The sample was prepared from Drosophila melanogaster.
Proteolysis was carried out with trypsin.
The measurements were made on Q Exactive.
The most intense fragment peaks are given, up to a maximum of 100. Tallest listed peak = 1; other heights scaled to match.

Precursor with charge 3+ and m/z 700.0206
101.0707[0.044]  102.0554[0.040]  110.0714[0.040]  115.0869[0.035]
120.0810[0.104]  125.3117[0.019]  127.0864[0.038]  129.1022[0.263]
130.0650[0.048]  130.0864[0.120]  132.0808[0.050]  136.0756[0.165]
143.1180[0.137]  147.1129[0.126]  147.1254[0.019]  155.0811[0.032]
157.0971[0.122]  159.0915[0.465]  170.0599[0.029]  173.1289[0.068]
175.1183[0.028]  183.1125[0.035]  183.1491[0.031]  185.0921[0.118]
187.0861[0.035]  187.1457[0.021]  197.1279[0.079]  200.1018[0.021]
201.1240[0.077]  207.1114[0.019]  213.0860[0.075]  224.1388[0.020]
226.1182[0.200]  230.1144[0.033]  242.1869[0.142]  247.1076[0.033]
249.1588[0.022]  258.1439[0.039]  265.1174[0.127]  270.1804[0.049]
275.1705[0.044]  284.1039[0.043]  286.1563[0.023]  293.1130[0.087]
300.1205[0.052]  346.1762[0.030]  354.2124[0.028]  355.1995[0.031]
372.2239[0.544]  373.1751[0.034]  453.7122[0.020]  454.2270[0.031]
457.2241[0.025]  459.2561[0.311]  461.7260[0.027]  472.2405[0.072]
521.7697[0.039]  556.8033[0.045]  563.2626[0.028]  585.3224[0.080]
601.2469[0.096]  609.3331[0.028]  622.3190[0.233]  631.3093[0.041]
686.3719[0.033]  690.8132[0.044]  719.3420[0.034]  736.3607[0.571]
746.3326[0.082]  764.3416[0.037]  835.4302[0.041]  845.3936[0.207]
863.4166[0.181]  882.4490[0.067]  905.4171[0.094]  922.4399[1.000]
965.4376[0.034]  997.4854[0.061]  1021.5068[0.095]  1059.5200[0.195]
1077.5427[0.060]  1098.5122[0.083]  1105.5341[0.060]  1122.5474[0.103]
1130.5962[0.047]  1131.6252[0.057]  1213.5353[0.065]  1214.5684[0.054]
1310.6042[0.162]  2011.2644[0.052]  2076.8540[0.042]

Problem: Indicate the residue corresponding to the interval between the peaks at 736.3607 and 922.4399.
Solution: Taking the difference yields 186.0792, in agreement with tryptophan (W), residue mass 186.0793.

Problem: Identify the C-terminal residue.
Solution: K (lysine).

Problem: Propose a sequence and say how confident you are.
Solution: EYVKEDVLTVWNYSPQK (0.99)

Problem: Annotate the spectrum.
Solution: Imm-Q (101.0707), a1+ (102.0554), y1-H2O+ (129.1022), y1-NH3+ (130.0864), Imm-Y (136.0756), y1+ (147.1129), internal SP-CO (157.0971), Imm-W (159.0915), internal TV-CO (173.1289), internal TV-H2O (183.1125), internal SP (185.0921), internal TV (201.1240), internal PQ (226.1182), y2-NH3+ (258.1439), a2+ (265.1174), y2+ (275.1705), internal VW (286.1563), b2+ (293.1130), y3-H2O+ (354.2124), y3-NH3+ (355.1995), y3+ (372.2239), y4+ (459.2561), y7++ (461.7260), internal VKED (472.2405), internal VWNY (563.2626), y5+ (622.3190), b5-H2O+ (631.3093), y6-NH3+ (719.3420), y6+ (736.3607), b6-H2O+ (746.3326), b6+ (764.3416), b7-H2O+ (845.3936), b7+ (863.4166), y7-NH3+ (905.4171), y7+ (922.4399), y8+ (1021.5068), b9+ (1077.5427), y9-NH3+ (1105.5341), y9+ (1122.5474)

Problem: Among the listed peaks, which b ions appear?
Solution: b2, b6, b7 and b9.